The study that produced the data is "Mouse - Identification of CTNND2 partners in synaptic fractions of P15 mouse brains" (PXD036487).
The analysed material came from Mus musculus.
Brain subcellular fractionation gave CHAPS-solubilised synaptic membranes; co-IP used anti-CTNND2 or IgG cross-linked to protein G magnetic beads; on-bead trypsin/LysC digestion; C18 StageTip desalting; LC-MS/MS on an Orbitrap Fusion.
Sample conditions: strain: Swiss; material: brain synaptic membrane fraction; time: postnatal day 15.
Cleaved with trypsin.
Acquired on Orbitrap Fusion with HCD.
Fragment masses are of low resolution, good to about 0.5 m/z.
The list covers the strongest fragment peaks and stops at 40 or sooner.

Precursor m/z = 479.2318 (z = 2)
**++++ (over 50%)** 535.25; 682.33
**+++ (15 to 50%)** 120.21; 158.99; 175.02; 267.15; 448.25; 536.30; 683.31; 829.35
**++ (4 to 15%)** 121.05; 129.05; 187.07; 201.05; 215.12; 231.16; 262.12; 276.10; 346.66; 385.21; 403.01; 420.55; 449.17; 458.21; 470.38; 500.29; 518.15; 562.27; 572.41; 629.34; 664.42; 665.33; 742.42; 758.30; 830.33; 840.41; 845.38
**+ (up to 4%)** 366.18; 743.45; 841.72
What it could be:
1) GAFFSWSR - 99%
Theoretical neutral mass: 956.4505 Da
Mass error: -1.5 ppm
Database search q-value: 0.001
Neutral mass: 956.449 Da
Peak labels: 120.21 is imm(F), 129.05 is b2, 158.99 is imm(W), 175.02 is y1, 262.12 is y2, 276.10 is b3, 448.25 is y3, 449.17 is y3 M+1, 470.38 is prec-H2O++, 518.15 is y4-NH3, 535.25 is y4, 536.30 is y4 M+1, 682.33 is y5, 683.31 is y5 M+1, 829.35 is y6, 830.33 is y6 M+1